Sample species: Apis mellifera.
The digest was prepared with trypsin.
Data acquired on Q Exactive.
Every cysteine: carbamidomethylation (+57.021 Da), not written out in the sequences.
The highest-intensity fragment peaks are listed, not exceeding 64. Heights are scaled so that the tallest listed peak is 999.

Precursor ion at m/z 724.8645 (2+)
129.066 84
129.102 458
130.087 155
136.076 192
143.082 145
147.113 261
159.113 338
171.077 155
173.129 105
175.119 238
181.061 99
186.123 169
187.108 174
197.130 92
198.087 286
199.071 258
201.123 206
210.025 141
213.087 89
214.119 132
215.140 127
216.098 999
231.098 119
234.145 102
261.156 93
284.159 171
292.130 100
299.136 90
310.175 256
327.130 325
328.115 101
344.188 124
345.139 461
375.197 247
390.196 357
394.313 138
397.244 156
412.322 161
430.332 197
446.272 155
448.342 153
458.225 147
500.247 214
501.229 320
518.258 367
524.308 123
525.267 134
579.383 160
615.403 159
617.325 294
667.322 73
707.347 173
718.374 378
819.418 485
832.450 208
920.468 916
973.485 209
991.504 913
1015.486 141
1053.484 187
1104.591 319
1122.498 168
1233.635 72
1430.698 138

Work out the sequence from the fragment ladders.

The precursor is at m/z 724.8645, its charge is 2+, and its neutral mass is 1447.714 Da.

y ladder, starting at 19.018 for water plus a proton, read from the C-terminus:
y1 147.113: +128.095 = K
y3 390.196: +243.083 = maybe D + Q, or E + N, or G + W; order not shown
y4 518.258: +128.062 = Q
y5 617.325: +99.067 = V
y6 718.374: +101.049 = T
y7 819.418: +101.044 = T
y8 920.468: +101.050 = T
y9 991.504: +71.036 = A
y10 1104.591: +113.087 = L/I
y11 1233.635: +129.044 = E
Subtracting the last y ion from MH+: 215.09 = maybe N + T, or Q + S; order not shown

b series, N-terminal residue first, counted from a proton (1.007):
b2 216.098: +215.091 = maybe N + T, or Q + S; order not shown
b3 345.139: +129.041 = E
b4 458.225: +113.086 = L/I

These singly charged ions give only part of the sequence: {215.091}ELATTTVQ{243.083}K. Each L may be isoleucine.

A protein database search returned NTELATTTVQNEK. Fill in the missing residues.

215.091 Da is NT, whose residues add up to 215.091.
243.083 Da is NE, whose residues add up to 243.086.
Peptide mass: 1447.715 Da (calculated).

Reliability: firm
Marked peaks:
m/z 216.10: b2
m/z 920.47: y8
m/z 991.50: y9
m/z 819.42: y7
m/z 345.14: b3
m/z 129.10: y1-H2O
m/z 718.37: y6
m/z 518.26: y4
m/z 390.20: y3
m/z 327.13: b3-H2O
m/z 501.23: y4-NH3
m/z 1104.59: y10
m/z 617.33: y5
m/z 198.09: b2-H2O
m/z 147.11: y1
m/z 199.07: b2-NH3
m/z 500.25: y4-H2O
m/z 973.49: y9-H2O
m/z 201.12: TV internal
m/z 130.09: y1-NH3
m/z 458.23: b4
m/z 231.10: TE internal
m/z 173.13: TV-CO internal
m/z 328.12: b3-NH3
m/z 213.09: TE-H2O internal
m/z 1233.64: y11